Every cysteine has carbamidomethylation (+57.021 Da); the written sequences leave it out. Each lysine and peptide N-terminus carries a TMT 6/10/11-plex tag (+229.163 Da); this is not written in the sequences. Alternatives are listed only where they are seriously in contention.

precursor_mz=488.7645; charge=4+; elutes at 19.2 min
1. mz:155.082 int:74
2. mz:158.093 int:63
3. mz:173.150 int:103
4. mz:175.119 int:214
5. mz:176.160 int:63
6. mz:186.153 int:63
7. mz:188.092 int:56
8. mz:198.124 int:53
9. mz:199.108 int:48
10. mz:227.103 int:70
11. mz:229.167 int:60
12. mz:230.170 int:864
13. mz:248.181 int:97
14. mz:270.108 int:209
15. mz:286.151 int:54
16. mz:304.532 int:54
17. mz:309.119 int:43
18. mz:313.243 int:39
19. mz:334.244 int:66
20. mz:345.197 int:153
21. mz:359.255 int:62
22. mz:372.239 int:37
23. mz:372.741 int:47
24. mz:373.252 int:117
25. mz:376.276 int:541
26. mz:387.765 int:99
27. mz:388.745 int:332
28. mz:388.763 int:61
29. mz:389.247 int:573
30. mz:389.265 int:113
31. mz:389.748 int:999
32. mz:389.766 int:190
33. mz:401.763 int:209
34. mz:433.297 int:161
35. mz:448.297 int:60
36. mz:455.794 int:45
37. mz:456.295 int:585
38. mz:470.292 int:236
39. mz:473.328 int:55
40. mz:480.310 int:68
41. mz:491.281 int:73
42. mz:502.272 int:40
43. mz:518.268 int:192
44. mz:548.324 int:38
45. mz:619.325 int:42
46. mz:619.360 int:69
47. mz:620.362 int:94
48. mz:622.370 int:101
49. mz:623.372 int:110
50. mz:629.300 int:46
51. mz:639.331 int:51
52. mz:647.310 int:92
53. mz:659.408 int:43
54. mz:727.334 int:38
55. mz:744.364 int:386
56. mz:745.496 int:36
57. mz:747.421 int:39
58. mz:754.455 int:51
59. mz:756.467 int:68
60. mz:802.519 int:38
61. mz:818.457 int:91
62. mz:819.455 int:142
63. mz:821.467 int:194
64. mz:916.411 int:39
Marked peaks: y_1 = 175.119 | y_4 = 518.268 | y_5 = 647.310 | y_6 = 744.364 | y_8 = 916.411 | b_3 = 745.496 | b_3 2+ = 373.252 | b_4 = 802.519 | b_4 2+ = 401.763 | b_5 2+ = 470.292 | y_1-NH3 = 158.093 | y_2-NH3 = 286.151 | y_5-H2O = 629.300 | y_6-NH3 = 727.334 | whole tag = 230.170
Putative IDs:
1) KASGHPGDPESQQR	99%
Formula: C76[13C]8H136N24[15N]2O27; Matched intensity: 29%; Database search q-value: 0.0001; Protein match: Talin-1 (Tln1, P26039); Protein positions: 1171-1184; Species: Mus musculus; Measured neutral mass: 1951.029 Da

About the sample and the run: The biological material was derived from Mus musculus. The enzyme used for digestion was trypsin. Analysis was carried out on Q Exactive HF.